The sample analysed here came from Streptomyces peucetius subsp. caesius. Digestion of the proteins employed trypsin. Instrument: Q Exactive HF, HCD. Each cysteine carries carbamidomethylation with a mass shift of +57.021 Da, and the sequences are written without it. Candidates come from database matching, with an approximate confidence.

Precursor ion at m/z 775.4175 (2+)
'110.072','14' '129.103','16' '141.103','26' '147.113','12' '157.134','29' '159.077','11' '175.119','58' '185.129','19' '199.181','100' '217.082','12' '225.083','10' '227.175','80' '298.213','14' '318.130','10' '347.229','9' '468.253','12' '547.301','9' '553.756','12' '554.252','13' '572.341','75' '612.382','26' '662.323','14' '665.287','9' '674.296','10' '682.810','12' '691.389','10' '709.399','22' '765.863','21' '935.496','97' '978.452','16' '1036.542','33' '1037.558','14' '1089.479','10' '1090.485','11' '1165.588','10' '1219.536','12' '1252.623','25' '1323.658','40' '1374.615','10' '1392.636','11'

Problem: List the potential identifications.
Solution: {"LLASETPEHPQTVK": 0.99}

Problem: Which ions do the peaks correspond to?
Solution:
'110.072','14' [immonium H] '129.103','16' [y_1-H2O] '141.103','26' [?] '147.113','12' [y_1] '157.134','29' [int. LA-CO] '159.077','11' [int. AS] '175.119','58' [?] '185.129','19' [int. LA] '199.181','100' [a_2] '217.082','12' [int. SE] '225.083','10' [?] '227.175','80' [b_2] '298.213','14' [b_3] '318.130','10' [int. SET] '347.229','9' [y_3] '468.253','12' [y_8²⁺] '547.301','9' [?] '553.756','12' [?] '554.252','13' [?] '572.341','75' [y_5] '612.382','26' [?] '662.323','14' [?] '665.287','9' [?] '674.296','10' [?] '682.810','12' [?] '691.389','10' [y_6-H2O] '709.399','22' [y_6] '765.863','21' [?] '935.496','97' [y_8] '978.452','16' [?] '1036.542','33' [y_9] '1037.558','14' [?] '1089.479','10' [?] '1090.485','11' [?] '1165.588','10' [y_10] '1219.536','12' [?] '1252.623','25' [y_11] '1323.658','40' [y_12] '1374.615','10' [?] '1392.636','11' [?]

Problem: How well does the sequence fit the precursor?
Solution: Since the calculated m/z is 775.4147, the error works out to +3.7 ppm.

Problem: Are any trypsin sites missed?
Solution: It has none.

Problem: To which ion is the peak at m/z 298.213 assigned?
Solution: The annotation at m/z 298.213 is b_3, which stands for the first 3 residues (LLA), charge 1+.